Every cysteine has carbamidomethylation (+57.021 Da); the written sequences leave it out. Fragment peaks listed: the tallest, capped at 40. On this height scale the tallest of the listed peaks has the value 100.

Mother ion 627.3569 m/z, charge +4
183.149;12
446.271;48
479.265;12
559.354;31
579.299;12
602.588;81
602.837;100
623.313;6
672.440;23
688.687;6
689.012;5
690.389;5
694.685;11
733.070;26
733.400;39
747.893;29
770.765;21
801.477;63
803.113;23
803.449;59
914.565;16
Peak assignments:
446.271 → y4
559.354 → y5
602.588 → y21++++
602.837 → y21++++ M+1
672.440 → y6
690.389 → y12++
733.070 → y19+++
733.400 → y19+++ M+1
747.893 → y13++
770.765 → y20+++
801.477 → y7
803.113 → y21+++
803.449 → y21+++ M+1
914.565 → y8
What it could be: {"VPLKEGIFKDAEQHLELLGLTR": 0.65, "VPLKEGIFKDAEQHLELLGITR": 0.20}
Mass alone cannot separate the I and L versions.
Observed mass: 2505.398 Da

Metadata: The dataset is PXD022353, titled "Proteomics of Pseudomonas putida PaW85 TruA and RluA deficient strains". Sampled organism(s): Pseudomonas putida KT2440. Recorded for this sample: strain: PaW85 (KT2440 isogenic); material: whole cells; genotype: wild type; medium: M9 glucose + casamino acids; time: mid-log phase. Proteolytic enzyme: trypsin. Tandem mass spectra were obtained on LTQ Orbitrap XL.